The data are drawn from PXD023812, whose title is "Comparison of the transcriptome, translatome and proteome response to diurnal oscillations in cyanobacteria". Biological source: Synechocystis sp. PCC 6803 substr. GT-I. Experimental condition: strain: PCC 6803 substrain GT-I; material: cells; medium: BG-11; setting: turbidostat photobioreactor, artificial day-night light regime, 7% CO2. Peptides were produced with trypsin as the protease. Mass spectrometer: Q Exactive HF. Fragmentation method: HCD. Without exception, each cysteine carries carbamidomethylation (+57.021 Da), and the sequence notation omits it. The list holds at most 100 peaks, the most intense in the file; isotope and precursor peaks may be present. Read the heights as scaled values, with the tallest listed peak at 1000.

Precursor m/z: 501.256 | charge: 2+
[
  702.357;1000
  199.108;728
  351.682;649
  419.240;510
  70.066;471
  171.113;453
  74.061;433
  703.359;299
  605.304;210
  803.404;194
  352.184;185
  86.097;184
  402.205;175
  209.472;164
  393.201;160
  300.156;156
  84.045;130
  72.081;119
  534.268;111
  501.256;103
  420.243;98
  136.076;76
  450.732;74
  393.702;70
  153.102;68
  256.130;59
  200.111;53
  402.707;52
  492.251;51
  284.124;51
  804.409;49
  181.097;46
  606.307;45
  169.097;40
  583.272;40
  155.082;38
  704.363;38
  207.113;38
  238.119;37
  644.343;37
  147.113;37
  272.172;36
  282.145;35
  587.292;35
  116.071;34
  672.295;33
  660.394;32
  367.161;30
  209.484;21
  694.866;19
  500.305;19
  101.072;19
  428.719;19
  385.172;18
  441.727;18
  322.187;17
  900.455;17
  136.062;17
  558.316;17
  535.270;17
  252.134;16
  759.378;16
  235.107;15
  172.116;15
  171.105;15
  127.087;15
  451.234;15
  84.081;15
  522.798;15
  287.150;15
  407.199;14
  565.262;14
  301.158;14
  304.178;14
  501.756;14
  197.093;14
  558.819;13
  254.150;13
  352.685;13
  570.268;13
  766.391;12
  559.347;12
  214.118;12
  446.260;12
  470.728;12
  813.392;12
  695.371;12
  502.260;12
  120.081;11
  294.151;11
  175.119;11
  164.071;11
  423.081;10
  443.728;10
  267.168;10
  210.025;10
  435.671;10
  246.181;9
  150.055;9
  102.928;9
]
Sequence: TPTPADFRP [99%]
PTMs: none
Elemental formula: C45H68N12O14
Share of listed intensity explained: 81%
Backbone bonds with an ion: 8 of 8
Protein match: Sll0319 protein (sll0319, P74789)
Location: 289-297
Precursor neutral mass: 1000.497 Da
Stretches of unproven order: none
Identified fragments:
immonium P: 70.066
a1: 74.061
y1: 116.071
immonium F: 120.081
int PA: 169.097
a2: 171.113
a2 isotope: 172.116
b2-H2O: 181.097
b2: 199.108
b2 isotope: 200.111
y2: 272.172
b3-H2O: 282.145
int PAD: 284.124
y5-H2O++: 294.151
b3: 300.156
b3 isotope: 301.158
int FR: 304.178
y6++: 351.682
y6++ isotope: 352.184
y6++ 2nd isotope: 352.685
int TPAD: 385.172
y7-H2O++: 393.201
y7-H2O++ isotope: 393.702
y7++: 402.205
y7++ isotope: 402.707
y3: 419.240
y3 isotope: 420.243
y8-H2O++: 441.727
b8++: 443.728
y8++: 450.732
y8++ isotope: 451.234
prec-H2O++: 492.251
prec++: 501.256
prec++ isotope: 501.756
prec++ 2nd isotope: 502.260
y4: 534.268
y4 isotope: 535.270
b6-H2O: 565.262
b6: 583.272
y5-H2O: 587.292
y5: 605.304
y5 isotope: 606.307
y6: 702.357
y6 isotope: 703.359
y6 2nd isotope: 704.363
y7: 803.404
y7 isotope: 804.409
y8: 900.455